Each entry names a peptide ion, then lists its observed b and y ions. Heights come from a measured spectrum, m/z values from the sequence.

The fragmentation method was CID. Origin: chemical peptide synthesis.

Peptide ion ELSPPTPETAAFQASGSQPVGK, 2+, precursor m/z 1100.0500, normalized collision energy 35
400.255|3 <y4>
427.219|1 <b4>
524.271|1 <b5>
528.314|1 <y5>
553.285|1 <y11(2+)>
615.346|1 <y6>
624.323|1 <y13(2+)>
625.319|2 <b6>
672.367|1 <y7>
674.846|1 <y14(2+)>
722.372|1 <b7>
739.368|1 <y15(2+)>
759.400|3 <y8>
787.894|1 <y16(2+)>
830.437|3 <y9>
851.415|1 <b8>
886.944|1 <y18(2+)>
935.471|100 <y19(2+)>
952.462|1 <b9>
958.495|3 <y10>
978.987|19 <y20(2+)>
1023.499|1 <b10>
1035.529|1 <y21(2+)>
1105.564|1 <y11>
1176.601|3 <y12>
1241.605|1 <b12>
1247.638|1 <y13>
1348.686|2 <y14>
1369.663|1 <b13>
1440.701|1 <b14>
1477.728|1 <y15>
1527.733|1 <b15>
1574.781|12 <y16>
1584.754|1 <b16>
1671.786|1 <b17>
1675.829|1 <y17>
1772.881|1 <y18>
1799.845|2 <b18>
1869.934|1 <y19>
1896.897|1 <b19>
1956.966|1 <y20>
1995.966|1 <b20>

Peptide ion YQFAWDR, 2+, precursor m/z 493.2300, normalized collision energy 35
175.119|1 <y1>
274.135|1 <y4(2+)>
290.146|3 <y2>
292.129|46 <b2>
411.698|2 <y6(2+)>
439.198|9 <b3>
476.225|16 <y3>
510.235|3 <b4>
547.262|18 <y4>
694.331|100 <y5>
696.314|3 <b5>
811.341|1 <b6>
822.389|1 <y6>

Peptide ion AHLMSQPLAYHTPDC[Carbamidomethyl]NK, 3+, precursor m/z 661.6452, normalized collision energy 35
209.103|26 <b2>
211.097|1 <y3(2+)>
227.118|1 <b4(2+)>
261.156|1 <y2>
322.187|33 <b3>
334.663|1 <b6(2+)>
383.189|3 <b7(2+)>
421.186|15 <y3>
436.190|4 <y7(2+)>
439.731|1 <b8(2+)>
453.228|8 <b4>
475.250|3 <b9(2+)>
517.722|3 <y8(2+)>
536.213|1 <y4>
540.260|4 <b5>
553.240|3 <y9(2+)>
609.782|1 <y10(2+)>
625.311|11 <b11(2+)>
633.266|26 <y5>
658.309|1 <y11(2+)>
668.318|7 <b6>
675.835|9 <b12(2+)>
722.338|2 <y12(2+)>
734.314|19 <y6>
765.371|1 <b7>
765.854|43 <y13(2+)>
781.875|17 <b14(2+)>
831.374|100 <y14(2+)>
861.890|3 <b15(2+)>
871.373|12 <y7>
949.492|7 <b9>
1034.436|9 <y8>
1105.473|7 <y9>
1112.556|6 <b10>
1218.557|1 <y10>
1249.615|1 <b11>
1315.610|8 <y11>
1350.662|1 <b12>
1530.701|1 <y13>

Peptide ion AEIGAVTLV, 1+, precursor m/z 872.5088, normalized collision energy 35
314.171|1 <b3>
332.218|1 <y3>
371.193|1 <b4>
431.286|1 <y4>
442.230|7 <b5>
502.324|1 <y5>
541.298|25 <b6>
559.345|2 <y6>
642.346|31 <b7>
672.429|7 <y7>
755.430|100 <b8>
801.472|1 <y8>

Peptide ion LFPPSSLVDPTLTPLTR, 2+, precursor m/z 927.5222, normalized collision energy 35
261.160|1 <b2>
276.167|1 <y2>
358.213|1 <b3>
389.251|1 <y3>
455.265|1 <b4>
486.303|1 <y4>
507.285|1 <y9(2+)>
542.297|1 <b5>
587.351|1 <y5>
613.361|1 <y11(2+)>
629.329|1 <b6>
656.877|1 <y12(2+)>
700.393|1 <y13(2+)>
700.435|1 <y6>
742.413|1 <b7>
748.920|1 <y14(2+)>
797.446|100 <y15(2+)>
801.483|1 <y7>
841.482|2 <b8>
870.980|1 <y16(2+)>
898.536|5 <y8>
956.509|2 <b9>
1013.563|3 <y9>
1053.562|1 <b10>
1112.631|1 <y10>
1154.609|1 <b11>
1225.715|1 <y11>
1267.693|1 <b12>
1312.747|1 <y12>
1368.741|1 <b13>
1399.779|1 <y13>
1465.794|1 <b14>
1496.832|1 <y14>
1578.878|1 <b15>
1593.885|1 <y15>
1679.925|1 <b16>

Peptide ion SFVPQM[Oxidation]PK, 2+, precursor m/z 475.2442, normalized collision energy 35
147.113|1 <y1>
235.108|35 <b2>
244.166|1 <y2>
260.133|1 <y4(2+)>
308.660|5 <y5(2+)>
334.176|45 <b3>
358.194|19 <y6(2+)>
391.201|1 <y3>
431.229|1 <b4>
519.260|1 <y4>
559.287|1 <b5>
616.312|100 <y5>
706.323|1 <b6>
715.381|25 <y6>
803.376|1 <b7>

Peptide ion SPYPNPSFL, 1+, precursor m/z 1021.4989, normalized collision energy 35
348.155|3 <b3>
366.202|1 <y3>
445.208|3 <b4>
463.255|43 <y4>
559.251|21 <b5>
577.298|5 <y5>
656.304|6 <b6>
674.351|100 <y6>
743.336|7 <b7>
837.414|66 <y7>
890.404|25 <b8>
934.467|4 <y8>